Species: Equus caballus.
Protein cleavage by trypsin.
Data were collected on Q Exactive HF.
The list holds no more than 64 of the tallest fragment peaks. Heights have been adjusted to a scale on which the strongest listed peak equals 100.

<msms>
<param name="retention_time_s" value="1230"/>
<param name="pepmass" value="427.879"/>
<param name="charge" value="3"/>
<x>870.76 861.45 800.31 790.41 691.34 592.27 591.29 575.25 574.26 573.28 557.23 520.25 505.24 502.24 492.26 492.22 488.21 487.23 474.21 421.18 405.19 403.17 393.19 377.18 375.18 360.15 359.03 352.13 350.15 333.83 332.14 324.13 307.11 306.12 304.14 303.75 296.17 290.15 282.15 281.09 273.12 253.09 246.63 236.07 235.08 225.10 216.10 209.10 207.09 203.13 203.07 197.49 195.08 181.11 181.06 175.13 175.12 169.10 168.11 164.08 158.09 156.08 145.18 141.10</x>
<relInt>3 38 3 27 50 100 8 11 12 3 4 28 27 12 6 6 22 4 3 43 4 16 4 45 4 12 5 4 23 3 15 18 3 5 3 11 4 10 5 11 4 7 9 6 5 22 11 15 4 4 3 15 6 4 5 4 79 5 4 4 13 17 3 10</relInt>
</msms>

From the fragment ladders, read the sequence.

Precursor neutral mass is 1280.615 Da (m/z 427.879, charge state 3+).

Series: y; read from: C-terminus; start: water plus a proton (19.018):
y1 175.12: +156.10 = R
y2 290.15: +115.03 = D
y3 377.18: +87.03 = S
y4 505.24: +128.06 = Q
y5 592.27: +87.03 = S
y6 691.34: +99.07 = V
y7 790.41: +99.07 = V
y8 861.45: +71.04 = A
Gap between the last y ion and the whole peptide (MH+): 420.17 = a gap of unknown composition

b series from the N-terminal end, starting value H+ (1.007):
b2 169.10: +168.09 = a gap that could be A + P
b4 421.18: +252.08 = a gap that could be D + H
b5 492.22: +71.04 = A
b6 591.29: +99.07 = V

These steps get as far as {168.09}{252.08}AVVSQSDR, leaving the gaps open.

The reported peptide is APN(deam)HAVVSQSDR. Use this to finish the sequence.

168.09 Da is AP, whose residues add up to 168.090.
252.08 Da is N(deam)H, whose residues add up to 252.086.
Peptide mass: 1280.611 Da (calculated).

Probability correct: 0.98
Fragment assignments: 141.10 [a2], 158.09 [y1-NH3], 169.10 [b2], 175.12 [y1], 181.11 [int(HA-CO)], 203.07 [int(SD)], 209.10 [int(HA)], 216.10 [int(SQ)], 225.10 [int(N(deam)H-CO)], 253.09 [int(N(deam)H)], 273.12 [y2-NH3], 290.15 [y2], 324.13 [int(N(deam)HA)], 350.15 [int(PN(deam)H)], 360.15 [y3-NH3], 377.18 [y3], 393.19 [a4], 403.17 [b4-H2O], 421.18 [b4], 474.21 [b5-H2O], 487.23 [y4-H2O], 488.21 [y4-NH3], 492.22 [b5], 505.24 [y4], 520.25 [int(PN(deam)HAV)], 573.28 [b6-H2O], 574.26 [b6-NH3], 575.25 [y5-NH3], 591.29 [b6], 592.27 [y5], 691.34 [y6], 790.41 [y7], 861.45 [y8]